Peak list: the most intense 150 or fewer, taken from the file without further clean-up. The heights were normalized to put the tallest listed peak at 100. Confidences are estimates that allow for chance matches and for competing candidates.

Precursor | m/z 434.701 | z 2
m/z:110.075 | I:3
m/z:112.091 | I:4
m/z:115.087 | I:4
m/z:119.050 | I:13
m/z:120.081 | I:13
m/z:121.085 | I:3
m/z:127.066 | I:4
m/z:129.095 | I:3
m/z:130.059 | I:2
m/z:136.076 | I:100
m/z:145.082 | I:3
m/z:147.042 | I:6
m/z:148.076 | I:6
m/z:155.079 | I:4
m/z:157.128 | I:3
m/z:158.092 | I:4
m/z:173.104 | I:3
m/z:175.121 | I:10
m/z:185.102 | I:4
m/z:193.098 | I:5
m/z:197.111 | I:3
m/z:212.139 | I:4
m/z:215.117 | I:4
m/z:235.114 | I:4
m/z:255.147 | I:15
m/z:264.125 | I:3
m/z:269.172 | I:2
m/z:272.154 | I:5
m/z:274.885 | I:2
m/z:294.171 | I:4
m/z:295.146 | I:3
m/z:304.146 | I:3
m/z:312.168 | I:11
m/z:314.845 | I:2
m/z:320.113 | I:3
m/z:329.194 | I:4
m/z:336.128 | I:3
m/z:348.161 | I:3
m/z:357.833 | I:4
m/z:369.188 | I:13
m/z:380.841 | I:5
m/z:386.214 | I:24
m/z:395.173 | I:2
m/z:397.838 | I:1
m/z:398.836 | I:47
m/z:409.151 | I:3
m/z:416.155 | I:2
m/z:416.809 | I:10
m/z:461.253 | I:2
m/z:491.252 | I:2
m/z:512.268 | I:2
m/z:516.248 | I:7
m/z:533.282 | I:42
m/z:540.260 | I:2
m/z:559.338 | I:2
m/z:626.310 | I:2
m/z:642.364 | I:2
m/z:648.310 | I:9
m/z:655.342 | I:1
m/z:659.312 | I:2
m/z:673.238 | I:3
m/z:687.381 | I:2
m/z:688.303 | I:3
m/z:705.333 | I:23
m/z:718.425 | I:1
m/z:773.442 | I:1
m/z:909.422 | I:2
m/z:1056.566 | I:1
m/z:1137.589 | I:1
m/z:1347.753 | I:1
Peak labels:
175.121,y1
329.194,y3
386.214,y4
533.282,y5
648.310,y6
705.333,y7
158.092,y1-17
255.147,y2-17
312.168,y3-17
369.188,y4-17
688.303,y7-17
193.098,a2
120.081,immonium F
136.076,immonium Y
121.085,immonium F isotope
Peptide candidates:
  YGDFGGPR - 99%
Molecular formula: C39H53N11O12
Bonds covered: 6 of 7
Organism: Corynebacterium glutamicum
Neutral mass: 867.387 Da

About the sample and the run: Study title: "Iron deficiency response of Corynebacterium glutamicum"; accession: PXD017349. The sample under study is from Corynebacterium glutamicum ATCC 13032. The study examines how the soil bacterium Corynebacterium glutamicum adjusts its proteome to iron limitation during growth in glucose minimal medium. Wild-type cells were grown with regular (36 µM) or low (1 µM) iron in biological triplicates, with technical replicates, and harvested in late exponential phase. They were analysed by shotgun nanoLC-MS/MS and SWATH-MS quantification. Cleavage enzyme: trypsin. Instrument of acquisition: TripleTOF 6600.